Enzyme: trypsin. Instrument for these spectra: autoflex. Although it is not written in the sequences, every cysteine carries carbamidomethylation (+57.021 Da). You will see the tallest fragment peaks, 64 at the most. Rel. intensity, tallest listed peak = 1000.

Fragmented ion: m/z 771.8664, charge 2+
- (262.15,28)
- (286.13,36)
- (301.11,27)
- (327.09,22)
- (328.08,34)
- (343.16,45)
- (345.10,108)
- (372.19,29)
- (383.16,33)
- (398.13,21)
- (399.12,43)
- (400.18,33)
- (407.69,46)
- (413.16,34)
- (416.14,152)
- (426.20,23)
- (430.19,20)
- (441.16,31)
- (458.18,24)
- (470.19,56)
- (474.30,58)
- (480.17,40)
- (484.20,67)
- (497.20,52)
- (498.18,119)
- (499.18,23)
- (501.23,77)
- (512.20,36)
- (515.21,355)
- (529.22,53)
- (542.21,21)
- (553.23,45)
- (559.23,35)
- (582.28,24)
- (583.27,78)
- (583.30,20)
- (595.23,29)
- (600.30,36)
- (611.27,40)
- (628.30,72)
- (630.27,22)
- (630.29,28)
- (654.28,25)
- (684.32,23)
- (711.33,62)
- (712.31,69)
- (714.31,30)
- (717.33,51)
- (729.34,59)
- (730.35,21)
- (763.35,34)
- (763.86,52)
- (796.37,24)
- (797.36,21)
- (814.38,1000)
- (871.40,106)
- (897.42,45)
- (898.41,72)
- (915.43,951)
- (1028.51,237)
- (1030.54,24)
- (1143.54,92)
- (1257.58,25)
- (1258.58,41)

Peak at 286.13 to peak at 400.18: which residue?
Taking the difference yields 114.05, in agreement with asparagine (N), residue mass 114.04.

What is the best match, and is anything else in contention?
VADNDITPY[Phospho]LVSR (almost certain, 99%)

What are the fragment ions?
{"y6": 814.38, "y7": 915.43, "b5": 515.21, "y8": 1028.51, "int ADND": 416.14, "b5-NH3": 498.18, "int DND": 345.10, "y9": 1143.54, "b6": 628.30, "y7-NH3": 898.41, "b7-NH3": 712.31, "b7-H2O": 711.33, "b7": 729.34, "y4": 474.30, "b5-H2O": 497.20, "prec-NH3²⁺ 13C": 763.86, "y5": 717.33, "y6²⁺": 407.69, "int NDI": 343.16, "y7-H2O": 897.42, "b6-NH3": 611.27, "b3": 286.13, "a6": 600.30, "prec-NH3²⁺": 763.35, "b4-NH3": 383.16, "b4": 400.18, "a4": 372.19, "y2": 262.15, "int ADN": 301.11, "y10": 1257.58, "int DNDI": 458.18, "y6-H2O": 796.37, "y6-NH3": 797.36}

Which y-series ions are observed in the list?
y2, y4, y5, y6, y7, y8, y9 and y10.